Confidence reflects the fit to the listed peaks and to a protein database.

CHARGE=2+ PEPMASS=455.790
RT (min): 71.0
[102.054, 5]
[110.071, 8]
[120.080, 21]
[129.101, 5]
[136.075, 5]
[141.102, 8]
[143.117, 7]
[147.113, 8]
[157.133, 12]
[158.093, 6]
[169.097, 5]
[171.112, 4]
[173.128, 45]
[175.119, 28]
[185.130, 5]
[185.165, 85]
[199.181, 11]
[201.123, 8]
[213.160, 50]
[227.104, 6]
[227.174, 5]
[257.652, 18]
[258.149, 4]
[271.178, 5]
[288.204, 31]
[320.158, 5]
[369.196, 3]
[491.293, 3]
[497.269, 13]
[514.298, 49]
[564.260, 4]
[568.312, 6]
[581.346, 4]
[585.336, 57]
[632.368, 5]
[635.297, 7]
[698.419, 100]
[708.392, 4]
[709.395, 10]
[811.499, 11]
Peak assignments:
| m/z | ion |
|---|---|
| 102.054 | imm E |
| 141.102 | internal-AP-CO |
| 157.133 | internal-IA-CO |
| 158.093 | y1-NH3 |
| 169.097 | internal-AP |
| 175.119 | y1 |
| 185.130 | internal-IA |
| 185.165 | a2 |
| 199.181 | internal-LI-CO |
| 213.160 | b2 |
| 227.104 | internal-PE |
| 227.174 | internal-LI |
| 257.652 | y4++ |
| 271.178 | y2-NH3 |
| 288.204 | y2 |
| 497.269 | y4-NH3 |
| 514.298 | y4 |
| 568.312 | y5-NH3 |
| 585.336 | y5 |
| 698.419 | y6 |
| 811.499 | y7 |
Proposed peptide: VLIAPELR
Match confidence: secure
PTMs: none
Elemental formula: C42H75N11O11
Intensity explained: 76%
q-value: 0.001
Protein's organism: Cupriavidus metallidurans
Observed mass: 909.565 Da
Order not fixed by the main ion series: P5-E6

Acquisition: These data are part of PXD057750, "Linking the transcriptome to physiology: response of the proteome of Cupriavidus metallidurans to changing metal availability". The biological source of the sample is Cupriavidus metallidurans CH34. Sample conditions: medium: Tris-buffered mineral salt medium with sodium gluconate. Protease for the digest: trypsin. Data were collected with HCD fragmentation on Orbitrap Exploris 480.